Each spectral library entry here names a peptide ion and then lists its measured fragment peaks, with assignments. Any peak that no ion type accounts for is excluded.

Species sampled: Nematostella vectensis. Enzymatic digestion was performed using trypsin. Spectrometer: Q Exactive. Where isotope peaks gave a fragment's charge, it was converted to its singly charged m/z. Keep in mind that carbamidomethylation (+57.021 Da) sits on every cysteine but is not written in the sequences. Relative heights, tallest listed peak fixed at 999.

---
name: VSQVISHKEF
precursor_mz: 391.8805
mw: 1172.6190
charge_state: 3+
MZ: [84.045,84.081,86.097,101.071,102.055,110.072,120.081,159.113,166.086,187.107,277.118,315.167,353.192,423.222,437.246,466.274,482.234,560.282,647.313,760.397,859.463,970.500,1074.558]
h: [240,542,999,96,260,293,779,196,92,92,94,168,113,137,41,77,83,77,183,205,126,117,212]
label: ["imm E-18","imm K-17","imm L/I","imm Q","imm E","imm H","imm F","a2","y1","b2","y2-18","b3","internal-SHK","y3","internal-VISH","internal-ISHK","internal-SHKE","y4","y5","y6","y7","y8-17","y9"]
Probability: 0.99

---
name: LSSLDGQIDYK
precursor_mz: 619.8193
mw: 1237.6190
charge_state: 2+
MZ: [86.097,101.071,129.102,130.086,136.075,147.113,173.129,183.113,201.123,270.144,310.176,425.202,723.371,838.391,951.477,1038.501,1125.530]
h: [999,78,247,59,144,91,265,87,231,135,163,93,139,201,54,156,89]
label: ["imm L/I","imm Q","y1-18","y1-17","imm Y","y1","a2","b2-18","b2","b3-18","y2","y3","y6","y7","y8","y9","y10"]
Probability: 0.99